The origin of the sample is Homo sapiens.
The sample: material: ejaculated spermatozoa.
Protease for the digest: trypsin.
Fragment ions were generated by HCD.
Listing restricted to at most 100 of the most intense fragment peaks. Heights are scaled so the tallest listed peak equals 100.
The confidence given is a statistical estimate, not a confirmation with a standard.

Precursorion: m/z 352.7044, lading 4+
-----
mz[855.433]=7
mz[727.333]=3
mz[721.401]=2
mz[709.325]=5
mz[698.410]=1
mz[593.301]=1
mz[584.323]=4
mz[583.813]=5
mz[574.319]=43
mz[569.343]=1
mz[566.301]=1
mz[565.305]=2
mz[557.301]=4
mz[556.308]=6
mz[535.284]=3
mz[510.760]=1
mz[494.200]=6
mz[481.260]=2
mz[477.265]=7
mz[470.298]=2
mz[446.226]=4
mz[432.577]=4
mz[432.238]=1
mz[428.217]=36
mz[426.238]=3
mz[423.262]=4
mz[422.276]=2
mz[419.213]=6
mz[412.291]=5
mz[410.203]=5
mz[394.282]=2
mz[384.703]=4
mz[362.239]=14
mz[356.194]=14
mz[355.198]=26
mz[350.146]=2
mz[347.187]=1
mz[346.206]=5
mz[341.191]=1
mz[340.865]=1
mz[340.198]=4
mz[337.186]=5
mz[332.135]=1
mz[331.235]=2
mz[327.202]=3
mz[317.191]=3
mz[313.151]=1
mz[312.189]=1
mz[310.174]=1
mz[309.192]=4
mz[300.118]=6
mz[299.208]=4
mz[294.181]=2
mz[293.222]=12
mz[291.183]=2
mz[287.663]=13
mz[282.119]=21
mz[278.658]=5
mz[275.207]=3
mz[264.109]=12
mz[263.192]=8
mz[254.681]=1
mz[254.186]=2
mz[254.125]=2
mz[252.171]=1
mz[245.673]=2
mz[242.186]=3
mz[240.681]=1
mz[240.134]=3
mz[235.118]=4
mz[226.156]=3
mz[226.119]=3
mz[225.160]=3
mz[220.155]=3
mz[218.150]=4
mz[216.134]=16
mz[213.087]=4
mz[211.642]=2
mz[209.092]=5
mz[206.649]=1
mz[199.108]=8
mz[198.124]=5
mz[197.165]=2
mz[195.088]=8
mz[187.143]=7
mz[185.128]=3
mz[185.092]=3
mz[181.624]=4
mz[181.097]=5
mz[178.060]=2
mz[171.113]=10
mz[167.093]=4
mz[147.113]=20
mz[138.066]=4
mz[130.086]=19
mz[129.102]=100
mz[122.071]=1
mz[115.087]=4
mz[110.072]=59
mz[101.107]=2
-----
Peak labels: 147.113 [y1 +K], 275.207 [y2 +K], 362.239 [y3 +S], 181.624 [y3²⁺], 477.265 [y4 +D], 574.319 [y5 +P], 287.663 [y5²⁺], 356.194 [y6²⁺ +H], 384.703 [y7²⁺ +G], 855.433 [y8 +S], 428.217 [y8²⁺], 535.284 [y10²⁺ +TI], 583.813 [y11²⁺ +P], 432.238 [y12³⁺ +K], 242.186 [b2 +IK], 129.102 [y1-H2O], 130.086 [y1-NH3], 556.308 [y5-H2O], 278.658 [y5-H2O²⁺], 347.187 [y6-H2O²⁺], 419.213 [y8-H2O²⁺], 225.160 [b2-NH3], 422.276 [b4-H2O], 423.262 [b4-NH3], 211.642 [b4-H2O²⁺], 312.189 [b6-NH3²⁺], 167.093 [GH-CO internal], 171.113 [PT-CO internal], 181.097 [PT-H2O internal], 185.092 [PD-CO internal], 195.088 [GH internal], 198.124 [SK-H2O internal], 199.108 [PT internal], 213.087 [PD internal], 216.134 [SK internal], 226.156 [KP internal], 235.118 [HP internal], 264.109 [SGH-H2O internal], 282.119 [SGH internal], 300.118 [PDS internal], 309.192 [KPT-H2O internal], 327.202 [KPT internal], 350.146 [HPD internal], 593.301 [PTISGH internal], 101.107 [imm. K], 110.072 [imm. H]
Ranked matches:
  IKPTISGHPDSKK (99%)
Theoretical neutral mass: 1406.7882 Da; Intensity explained: 73%; Backbone bonds with an ion: 11 of 12; Taxon: Homo sapiens; Neutral mass: 1406.788 Da; Order not shown by the fragments: T4-I5